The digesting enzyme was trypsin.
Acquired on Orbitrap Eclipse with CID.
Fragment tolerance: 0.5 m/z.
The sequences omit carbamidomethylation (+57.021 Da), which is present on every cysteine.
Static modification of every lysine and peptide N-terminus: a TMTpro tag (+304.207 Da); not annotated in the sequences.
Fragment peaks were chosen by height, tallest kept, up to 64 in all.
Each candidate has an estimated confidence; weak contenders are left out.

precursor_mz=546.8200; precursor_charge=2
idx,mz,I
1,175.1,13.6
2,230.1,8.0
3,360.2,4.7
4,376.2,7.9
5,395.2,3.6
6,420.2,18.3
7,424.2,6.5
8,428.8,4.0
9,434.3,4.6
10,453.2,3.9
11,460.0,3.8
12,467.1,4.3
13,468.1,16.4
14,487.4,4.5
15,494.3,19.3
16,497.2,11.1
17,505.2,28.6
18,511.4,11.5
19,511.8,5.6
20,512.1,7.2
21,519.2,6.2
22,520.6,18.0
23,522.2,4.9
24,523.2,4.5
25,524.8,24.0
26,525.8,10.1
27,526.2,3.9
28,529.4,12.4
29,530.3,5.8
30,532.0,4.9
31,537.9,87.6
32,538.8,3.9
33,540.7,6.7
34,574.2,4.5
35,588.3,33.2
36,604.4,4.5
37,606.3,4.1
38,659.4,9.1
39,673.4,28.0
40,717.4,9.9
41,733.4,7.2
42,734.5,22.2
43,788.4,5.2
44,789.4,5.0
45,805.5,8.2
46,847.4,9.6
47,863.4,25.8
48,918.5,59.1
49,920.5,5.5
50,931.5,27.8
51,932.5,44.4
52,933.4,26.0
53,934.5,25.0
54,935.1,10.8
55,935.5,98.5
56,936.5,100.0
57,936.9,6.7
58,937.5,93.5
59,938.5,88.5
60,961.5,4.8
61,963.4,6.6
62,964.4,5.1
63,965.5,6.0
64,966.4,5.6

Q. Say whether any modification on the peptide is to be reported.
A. No, none to report.

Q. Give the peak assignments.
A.
175.1 y1 +R
588.3 y5
717.4 y6 +E
376.2 b1 +A
505.2 b2 +E
606.3 b3 +T
734.5 b4 +Q
847.4 b5 +L
918.5 b6 +A
537.9 p-H2O++

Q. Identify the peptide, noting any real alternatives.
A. AETQLAR
Probability correct: 99%

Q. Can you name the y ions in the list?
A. y1, y5 and y6.

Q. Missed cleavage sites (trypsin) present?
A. There are none.